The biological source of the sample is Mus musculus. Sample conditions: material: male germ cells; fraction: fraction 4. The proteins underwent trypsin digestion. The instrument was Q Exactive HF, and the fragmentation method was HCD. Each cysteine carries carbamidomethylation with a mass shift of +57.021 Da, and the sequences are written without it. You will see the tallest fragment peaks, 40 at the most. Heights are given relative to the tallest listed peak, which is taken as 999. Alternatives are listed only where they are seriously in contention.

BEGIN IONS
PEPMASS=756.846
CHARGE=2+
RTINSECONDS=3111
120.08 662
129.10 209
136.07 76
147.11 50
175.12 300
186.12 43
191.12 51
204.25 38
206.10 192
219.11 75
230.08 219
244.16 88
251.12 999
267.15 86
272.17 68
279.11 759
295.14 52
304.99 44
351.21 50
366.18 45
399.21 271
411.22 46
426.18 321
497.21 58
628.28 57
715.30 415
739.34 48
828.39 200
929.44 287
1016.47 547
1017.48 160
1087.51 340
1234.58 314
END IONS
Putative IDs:
1. MFFASTLSNDHSR, probability 99%
PTMs: none | Monoisotopic mass: 1511.6827 Da | Matched intensity: 84% | Cleavages seen: 9 of 12 | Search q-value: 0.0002 | Species: Mus musculus | Neutral mass: 1511.677 Da | Order taken from the database: M1-F2, N9-D10, H11-S12
Marked peaks: 251.12 -> a2; 279.11 -> b2; 120.08 -> Imm-F; 1016.47 -> y9; 715.30 -> y6; 1087.51 -> y10; 426.18 -> b3; 1234.58 -> y11; 175.12 -> y1; 929.44 -> y8; 399.21 -> y3; 230.08 -> int(ND); 828.39 -> y7; 267.15 -> int(FF-CO); 219.11 -> int(FA); 497.21 -> b4; 628.28 -> y5; 295.14 -> int(FF); 191.12 -> int(FA-CO); 366.18 -> int(FFA)